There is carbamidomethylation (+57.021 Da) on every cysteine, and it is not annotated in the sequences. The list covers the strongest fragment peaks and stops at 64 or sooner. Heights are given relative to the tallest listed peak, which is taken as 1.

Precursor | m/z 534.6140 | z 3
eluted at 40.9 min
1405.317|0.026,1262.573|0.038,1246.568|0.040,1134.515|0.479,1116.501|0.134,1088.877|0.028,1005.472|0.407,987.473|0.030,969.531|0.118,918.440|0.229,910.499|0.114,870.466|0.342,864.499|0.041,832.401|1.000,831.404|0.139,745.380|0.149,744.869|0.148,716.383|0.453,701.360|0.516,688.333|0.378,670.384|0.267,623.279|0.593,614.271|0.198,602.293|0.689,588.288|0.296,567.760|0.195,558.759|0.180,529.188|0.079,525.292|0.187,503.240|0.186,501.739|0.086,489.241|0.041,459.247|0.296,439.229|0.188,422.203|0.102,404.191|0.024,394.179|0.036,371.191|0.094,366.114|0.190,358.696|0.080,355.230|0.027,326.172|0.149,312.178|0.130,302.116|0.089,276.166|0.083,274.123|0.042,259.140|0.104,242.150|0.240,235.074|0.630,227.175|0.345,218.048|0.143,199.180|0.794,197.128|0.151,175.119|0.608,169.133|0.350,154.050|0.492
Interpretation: ILLQESSDKEFHR
Reliability: 99%
Elemental formula: C70H112N20O23
Theoretical neutral mass: 1600.8209 Da
Error: -0.5 ppm
Intensity explained: 49%
Backbone bonds with an ion: 12 of 12
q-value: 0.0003
Organism: Salmo salar
Measured neutral mass: 1600.820 Da
Residues the ladder does not order: none
Peaks accounted for:
| m/z | ion |
|---|---|
| 175.119 | y1+ |
| 199.180 | a2+ |
| 227.175 | b2+ |
| 242.150 | internal LQ |
| 312.178 | y2+ |
| 358.696 | y5++ |
| 371.191 | internal LQE |
| 459.247 | y3+ |
| 503.240 | y8++ |
| 558.759 | y9-H2O++ |
| 567.760 | y9++ |
| 588.288 | y4+ |
| 623.279 | y10-NH3++ |
| 688.333 | y11++ |
| 716.383 | y5+ |
| 744.869 | y12++ |
| 831.404 | y6+ |
| 918.440 | y7+ |
| 1005.472 | y8+ |
| 1116.501 | y9-H2O+ |
| 1134.515 | y9+ |
| 1262.573 | y10+ |
Likely also present: SM(+15.99)MVYYTR (2+), giving b2+ 235.074, y2+ 276.166, b3+ 366.114, y3+ 439.229, y4+ 602.293, y5+ 701.360, y6+ 832.401

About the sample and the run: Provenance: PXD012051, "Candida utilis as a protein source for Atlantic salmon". Sample species: Salmo salar. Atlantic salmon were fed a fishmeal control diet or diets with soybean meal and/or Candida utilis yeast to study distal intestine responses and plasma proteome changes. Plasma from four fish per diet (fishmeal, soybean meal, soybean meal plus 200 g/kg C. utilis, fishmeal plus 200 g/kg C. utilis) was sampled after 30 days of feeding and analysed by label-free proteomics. Sample details: material: blood plasma. The enzyme used for digestion was trypsin. The mass spectrometer used for acquisition was Q Exactive.